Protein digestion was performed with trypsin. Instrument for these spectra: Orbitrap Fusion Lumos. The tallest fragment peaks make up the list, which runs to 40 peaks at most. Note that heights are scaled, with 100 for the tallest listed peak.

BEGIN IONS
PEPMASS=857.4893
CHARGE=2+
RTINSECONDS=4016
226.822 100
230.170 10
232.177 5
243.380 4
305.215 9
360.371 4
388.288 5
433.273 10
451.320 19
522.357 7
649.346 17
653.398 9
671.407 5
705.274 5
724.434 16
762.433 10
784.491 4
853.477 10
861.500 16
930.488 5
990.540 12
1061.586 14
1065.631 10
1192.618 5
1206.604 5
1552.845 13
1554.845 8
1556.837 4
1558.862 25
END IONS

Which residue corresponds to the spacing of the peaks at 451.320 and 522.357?
A difference of 71.037 is observed; it matches alanine (A), residue mass 71.037.

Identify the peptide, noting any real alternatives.
[TMTpro]-QTDLVEAMAK[TMTpro]
Conf.: confident, 99%

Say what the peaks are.
305.215 (whole tag) | 433.273 (b1) | 451.320 (y1) | 522.357 (y2) | 649.346 (b3) | 653.398 (y3) | 724.434 (y4) | 762.433 (b4) | 853.477 (y5) | 861.500 (b5) | 990.540 (b6) | 1061.586 (b7) | 1065.631 (y7) | 1192.618 (b8)

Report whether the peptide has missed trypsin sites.
Zero.